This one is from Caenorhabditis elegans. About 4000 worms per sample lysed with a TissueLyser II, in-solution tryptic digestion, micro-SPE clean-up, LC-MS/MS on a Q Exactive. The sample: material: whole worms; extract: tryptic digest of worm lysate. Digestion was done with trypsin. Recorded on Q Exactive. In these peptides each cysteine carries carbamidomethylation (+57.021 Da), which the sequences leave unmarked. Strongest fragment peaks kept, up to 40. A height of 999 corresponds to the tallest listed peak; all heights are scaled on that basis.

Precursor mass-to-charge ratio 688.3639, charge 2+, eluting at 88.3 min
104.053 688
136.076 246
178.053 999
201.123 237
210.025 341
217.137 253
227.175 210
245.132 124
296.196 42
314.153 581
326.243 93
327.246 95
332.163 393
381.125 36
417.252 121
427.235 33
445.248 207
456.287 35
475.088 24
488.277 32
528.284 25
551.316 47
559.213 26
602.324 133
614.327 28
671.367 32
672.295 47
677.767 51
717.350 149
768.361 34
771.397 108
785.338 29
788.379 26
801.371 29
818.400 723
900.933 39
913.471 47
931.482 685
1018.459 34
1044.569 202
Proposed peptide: LSMILTDNNNIK
Certainty: confident, 99%
Calculated monoisotopic mass: 1374.7177 Da | Share of listed intensity explained: 67% | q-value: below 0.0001 | Protein match: Lysine--tRNA ligase (kars-1, Q22099) | Organism: Caenorhabditis elegans | Neutral mass: 1374.713 Da | Order taken from the database: L1-S2, N9-K12
Assigned peaks:
104.053 688 Imm-M
136.076 246 unknown
178.053 999 unknown
201.123 237 b2
210.025 341 unknown
217.137 253 MI-CO internal
227.175 210 IL internal
245.132 124 MI internal
296.196 42 unknown
314.153 581 b3-H2O
326.243 93 unknown
327.246 95 unknown
332.163 393 b3
381.125 36 unknown
417.252 121 a4
427.235 33 b4-H2O
445.248 207 b4
456.287 35 unknown
475.088 24 unknown
488.277 32 y4
528.284 25 unknown
551.316 47 unknown
559.213 26 unknown
602.324 133 y5
614.327 28 unknown
671.367 32 unknown
672.295 47 unknown
677.767 51 unknown
717.350 149 y6
768.361 34 unknown
771.397 108 unknown
785.338 29 unknown
788.379 26 unknown
801.371 29 y7-NH3
818.400 723 y7
900.933 39 unknown
913.471 47 y8-H2O
931.482 685 y8
1018.459 34 unknown
1044.569 202 y9